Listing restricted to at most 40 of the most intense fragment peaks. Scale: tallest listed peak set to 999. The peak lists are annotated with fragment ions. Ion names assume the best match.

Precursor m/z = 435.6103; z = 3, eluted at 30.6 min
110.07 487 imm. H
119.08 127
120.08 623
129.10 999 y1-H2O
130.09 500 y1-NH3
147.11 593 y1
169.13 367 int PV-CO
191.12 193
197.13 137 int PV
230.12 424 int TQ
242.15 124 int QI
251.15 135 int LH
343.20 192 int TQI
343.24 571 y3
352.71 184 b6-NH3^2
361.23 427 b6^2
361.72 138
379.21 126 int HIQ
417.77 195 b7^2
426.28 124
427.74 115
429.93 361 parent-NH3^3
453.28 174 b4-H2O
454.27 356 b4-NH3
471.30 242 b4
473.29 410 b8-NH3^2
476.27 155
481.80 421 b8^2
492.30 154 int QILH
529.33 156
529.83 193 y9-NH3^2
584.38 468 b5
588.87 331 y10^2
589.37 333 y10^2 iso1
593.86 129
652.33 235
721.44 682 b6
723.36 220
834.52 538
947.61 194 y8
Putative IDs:
1. KTQILHIQPVK - 0.99
Modifications: none
Formula: C60H105N17O15
Error: +8.8 ppm
Matched intensity: 78%
Bonds covered: 8 of 10
Source protein: tRNA wybutosine-synthesizing protein 2 homolog (TRMT12, Q53H54)
Residues: 416-426
Precursor neutral mass: 1303.809 Da
Order not shown by the fragments: T2-Q3, P9-V10

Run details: The specimen is from Homo sapiens. Spectra were acquired by HCD fragmentation.